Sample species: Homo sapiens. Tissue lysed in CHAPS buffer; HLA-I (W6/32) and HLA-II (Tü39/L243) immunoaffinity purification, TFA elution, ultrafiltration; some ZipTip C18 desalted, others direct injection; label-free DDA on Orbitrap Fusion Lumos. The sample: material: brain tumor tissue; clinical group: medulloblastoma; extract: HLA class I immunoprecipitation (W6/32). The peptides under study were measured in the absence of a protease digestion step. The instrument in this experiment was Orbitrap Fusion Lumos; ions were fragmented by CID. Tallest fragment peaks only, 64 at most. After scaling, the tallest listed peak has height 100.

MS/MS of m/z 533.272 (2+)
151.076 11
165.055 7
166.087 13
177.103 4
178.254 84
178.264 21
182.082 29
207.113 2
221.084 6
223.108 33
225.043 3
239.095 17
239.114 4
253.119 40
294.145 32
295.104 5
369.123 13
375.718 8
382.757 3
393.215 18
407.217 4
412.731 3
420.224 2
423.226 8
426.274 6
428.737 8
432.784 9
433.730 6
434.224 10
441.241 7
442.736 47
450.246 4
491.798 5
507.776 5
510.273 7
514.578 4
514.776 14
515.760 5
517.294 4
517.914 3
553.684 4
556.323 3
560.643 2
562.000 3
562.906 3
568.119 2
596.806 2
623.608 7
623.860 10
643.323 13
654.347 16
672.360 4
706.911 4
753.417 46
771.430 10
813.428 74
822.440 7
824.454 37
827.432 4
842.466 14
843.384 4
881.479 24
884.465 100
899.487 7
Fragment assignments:
* 182.082 = y1 +Y
* 253.119 = y2 +A
* 423.226 = y4 +GL
* 827.432 = y7 +YQL
* 239.114 = b2 +TH
* 643.323 = b5 +YQL
* 813.428 = b7 +GL
* 407.217 = b7++
* 884.465 = b8 +A
* 442.736 = b8++
* 433.730 = b8-H2O++
* 434.224 = b8-NH3++
Matches:
1. THYQLGLAY (prob. 0.99)
Chemical formula: C50H72N12O14; Calculated mass: 1064.5291 Da; Share of listed intensity explained: 37%; Protein match: Nuclear autoantigenic sperm protein (NASP, P49321); Species: Homo sapiens; Neutral mass: 1064.529 Da
Looks chimeric with: EIKDSVVAGF (2+, m/z 532.78): y1 166.087, y2 223.108, y3 294.145, y4 393.215, b6 672.360, b7 771.430, y8 822.440, b8 842.466, b9 899.487